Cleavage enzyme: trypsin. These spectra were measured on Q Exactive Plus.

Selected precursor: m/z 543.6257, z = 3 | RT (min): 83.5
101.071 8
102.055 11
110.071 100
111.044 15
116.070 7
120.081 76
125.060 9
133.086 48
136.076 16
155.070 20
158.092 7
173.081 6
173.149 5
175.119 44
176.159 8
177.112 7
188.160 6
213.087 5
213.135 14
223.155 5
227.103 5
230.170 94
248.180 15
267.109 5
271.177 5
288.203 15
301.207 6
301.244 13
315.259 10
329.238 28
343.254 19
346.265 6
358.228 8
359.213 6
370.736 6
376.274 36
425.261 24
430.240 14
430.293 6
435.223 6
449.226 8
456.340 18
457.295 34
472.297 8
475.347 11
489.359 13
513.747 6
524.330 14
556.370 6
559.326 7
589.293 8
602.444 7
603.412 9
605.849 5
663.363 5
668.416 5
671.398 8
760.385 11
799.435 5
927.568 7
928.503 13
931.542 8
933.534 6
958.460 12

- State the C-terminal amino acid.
  It is arginine (R).

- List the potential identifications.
  (+229.16)-VQVGDDDFVHIR
Conf.: confident
Competing matches: none in contention

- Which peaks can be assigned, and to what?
  immonium Q = 101.071, immonium H = 110.071, immonium F = 120.081, y1-NH3+ = 158.092, y1+ = 175.119, y3++ = 213.135, whole tag = 230.170, y2-NH3+ = 271.177, y2+ = 288.203, a1+ = 301.244, b1+ = 329.238, y3+ = 425.261, b2+ = 457.295, y4+ = 524.330, b3+ = 556.370, y5+ = 671.398, b7+ = 958.460

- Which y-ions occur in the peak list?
  y1, y2, y3, y4 and y5.

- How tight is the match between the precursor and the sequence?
  The computed m/z is 543.6246; the error is therefore +1.9 ppm.

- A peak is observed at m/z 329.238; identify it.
  m/z 329.238 is b1+: the first residue (V), charge 1+.

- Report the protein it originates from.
  Cystatin domain-containing protein (A0A9L0TL07), residues 174 to 185; it is shared, with other genes numbering 7.